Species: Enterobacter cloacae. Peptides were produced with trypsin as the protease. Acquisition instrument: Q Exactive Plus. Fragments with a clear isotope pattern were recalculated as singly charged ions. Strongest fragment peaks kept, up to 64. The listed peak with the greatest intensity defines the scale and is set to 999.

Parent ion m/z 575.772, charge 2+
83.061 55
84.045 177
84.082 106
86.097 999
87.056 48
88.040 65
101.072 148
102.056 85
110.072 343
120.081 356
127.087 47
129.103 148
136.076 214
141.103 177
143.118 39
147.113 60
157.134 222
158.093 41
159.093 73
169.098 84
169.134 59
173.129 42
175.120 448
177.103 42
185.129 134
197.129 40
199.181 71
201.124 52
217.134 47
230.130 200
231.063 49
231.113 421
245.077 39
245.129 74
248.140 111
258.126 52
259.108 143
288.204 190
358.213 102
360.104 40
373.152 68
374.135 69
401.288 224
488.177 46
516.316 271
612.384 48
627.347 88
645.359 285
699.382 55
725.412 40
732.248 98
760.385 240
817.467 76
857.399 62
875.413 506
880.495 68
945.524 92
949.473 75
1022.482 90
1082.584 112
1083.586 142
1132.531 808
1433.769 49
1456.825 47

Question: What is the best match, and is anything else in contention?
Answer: QFDDEDILR
Est. probability: 0.99

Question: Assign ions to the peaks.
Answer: y1 = 175.120, y2 = 288.204, y3 = 401.288, y4 = 516.316, y5 = 645.359, y6 = 760.385, y7 = 875.413, y8 = 1022.482, y1-NH3 = 158.093, y5-H2O = 627.347, y7-H2O = 857.399, b2-H2O = 258.126, b2-NH3 = 259.108, b3-H2O = 373.152, b3-NH3 = 374.135, b4-H2O = 488.177, b6-H2O = 732.248, a1 = 101.072, a2 = 248.140, int. DD = 231.063, int. DE = 245.077, int. DDE = 360.104, imm. E-H2O = 84.045, imm. L/I = 86.097, imm. D = 88.040, imm. E = 102.056, imm. F = 120.081